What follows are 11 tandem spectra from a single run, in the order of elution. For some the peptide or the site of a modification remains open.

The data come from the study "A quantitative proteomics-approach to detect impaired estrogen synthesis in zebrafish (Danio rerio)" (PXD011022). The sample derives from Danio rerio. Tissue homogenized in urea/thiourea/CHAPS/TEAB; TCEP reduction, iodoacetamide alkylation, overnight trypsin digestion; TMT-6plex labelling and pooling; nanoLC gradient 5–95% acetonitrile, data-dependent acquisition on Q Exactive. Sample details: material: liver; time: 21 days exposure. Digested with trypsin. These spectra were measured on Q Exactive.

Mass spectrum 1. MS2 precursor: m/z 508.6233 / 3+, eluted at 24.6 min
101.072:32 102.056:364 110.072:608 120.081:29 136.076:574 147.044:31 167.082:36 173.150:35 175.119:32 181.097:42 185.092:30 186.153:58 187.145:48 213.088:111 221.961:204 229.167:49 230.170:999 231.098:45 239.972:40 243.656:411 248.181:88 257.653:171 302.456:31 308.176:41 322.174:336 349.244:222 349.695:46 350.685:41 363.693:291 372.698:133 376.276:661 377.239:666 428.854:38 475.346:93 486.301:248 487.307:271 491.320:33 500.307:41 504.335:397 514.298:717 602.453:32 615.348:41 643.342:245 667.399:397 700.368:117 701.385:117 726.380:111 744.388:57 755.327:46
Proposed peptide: no peptide assigned
Measured neutral mass: 1522.848 Da

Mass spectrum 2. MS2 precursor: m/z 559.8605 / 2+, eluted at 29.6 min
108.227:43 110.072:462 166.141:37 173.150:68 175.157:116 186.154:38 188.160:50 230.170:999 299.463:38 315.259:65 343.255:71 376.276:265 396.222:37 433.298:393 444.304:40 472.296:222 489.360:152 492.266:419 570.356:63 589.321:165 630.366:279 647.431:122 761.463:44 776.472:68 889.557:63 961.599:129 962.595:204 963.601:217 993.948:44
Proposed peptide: unidentified
Measured neutral mass: 1117.706 Da

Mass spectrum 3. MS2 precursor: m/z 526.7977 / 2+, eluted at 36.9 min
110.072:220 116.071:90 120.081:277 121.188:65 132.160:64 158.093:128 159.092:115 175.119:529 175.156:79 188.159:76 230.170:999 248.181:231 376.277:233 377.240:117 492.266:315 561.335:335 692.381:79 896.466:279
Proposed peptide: [TMT6plex]-FDLSSVR
Probability: 0.75
Other possibilities: something unlisted (0.25)
Measured neutral mass: 1051.581 Da
What each peak is:
- imm(F), 120.081
- y1-NH3, 158.093
- y1, 175.119
- tag ion, 230.170
- b1, 377.240
- b2, 492.266
- y5, 561.335
- b4, 692.381

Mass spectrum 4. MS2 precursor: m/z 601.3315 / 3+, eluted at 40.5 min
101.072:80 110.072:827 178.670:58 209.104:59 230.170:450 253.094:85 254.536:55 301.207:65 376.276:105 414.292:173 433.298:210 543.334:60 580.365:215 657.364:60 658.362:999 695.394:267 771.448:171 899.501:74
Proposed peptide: unidentified
Measured neutral mass: 1800.973 Da

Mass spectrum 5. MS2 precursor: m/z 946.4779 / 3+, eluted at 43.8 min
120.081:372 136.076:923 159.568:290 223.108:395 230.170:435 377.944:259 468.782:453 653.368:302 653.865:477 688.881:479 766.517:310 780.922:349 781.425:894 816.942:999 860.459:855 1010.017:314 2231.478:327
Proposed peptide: unknown
Measured neutral mass: 2836.412 Da

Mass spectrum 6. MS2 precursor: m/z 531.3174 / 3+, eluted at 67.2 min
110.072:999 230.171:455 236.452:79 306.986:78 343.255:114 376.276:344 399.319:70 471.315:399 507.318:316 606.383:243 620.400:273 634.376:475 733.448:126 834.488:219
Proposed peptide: no confident match
Measured neutral mass: 1590.930 Da

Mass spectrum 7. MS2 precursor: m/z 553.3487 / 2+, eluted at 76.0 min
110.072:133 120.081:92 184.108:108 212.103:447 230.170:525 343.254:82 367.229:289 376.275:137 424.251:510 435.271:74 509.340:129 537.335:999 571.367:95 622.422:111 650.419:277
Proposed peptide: none found
Measured neutral mass: 1104.683 Da

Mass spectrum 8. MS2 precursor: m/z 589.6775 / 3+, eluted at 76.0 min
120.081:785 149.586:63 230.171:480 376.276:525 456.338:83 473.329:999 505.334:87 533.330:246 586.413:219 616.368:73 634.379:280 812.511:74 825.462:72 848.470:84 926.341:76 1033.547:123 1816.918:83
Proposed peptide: unidentified
Measured neutral mass: 1766.011 Da
Seems to contain ions of: [TMT6plex]-FGVTVDGQFLPK[TMT6plex] [z=3] - y1 376.276, y2 473.329, b3 533.330, y3 586.413, b4 634.379, b6 848.470, b8 1033.547

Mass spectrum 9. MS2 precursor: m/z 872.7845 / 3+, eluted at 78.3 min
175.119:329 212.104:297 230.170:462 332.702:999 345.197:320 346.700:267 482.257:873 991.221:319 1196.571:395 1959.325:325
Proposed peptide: [TMT6plex]-DHPILQPNYLSTETDVLEFR
Probability: 0.90
Calculated mass: 2615.3434 Da
Matched intensity: 64%
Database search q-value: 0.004
Taxon: Danio rerio
Measured neutral mass: 2615.332 Da
Order not shown by the fragments: P3-I4, L5-L10, S11-F19
What each peak is:
- y1, 175.119
- int PN, 212.104
- tag ion, 230.170
- b1, 345.197
- b4++, 346.700
- b2, 482.257
- y10, 1196.571

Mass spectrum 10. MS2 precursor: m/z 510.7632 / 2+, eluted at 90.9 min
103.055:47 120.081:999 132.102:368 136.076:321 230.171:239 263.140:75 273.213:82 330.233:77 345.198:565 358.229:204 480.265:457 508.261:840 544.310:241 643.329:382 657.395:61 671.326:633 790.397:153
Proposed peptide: no peptide assigned
Measured neutral mass: 1019.512 Da

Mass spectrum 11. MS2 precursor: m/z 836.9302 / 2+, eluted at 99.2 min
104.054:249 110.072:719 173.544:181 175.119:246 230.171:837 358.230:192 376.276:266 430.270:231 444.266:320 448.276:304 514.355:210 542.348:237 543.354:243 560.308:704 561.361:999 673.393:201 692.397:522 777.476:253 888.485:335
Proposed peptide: not identified
Measured neutral mass: 1671.846 Da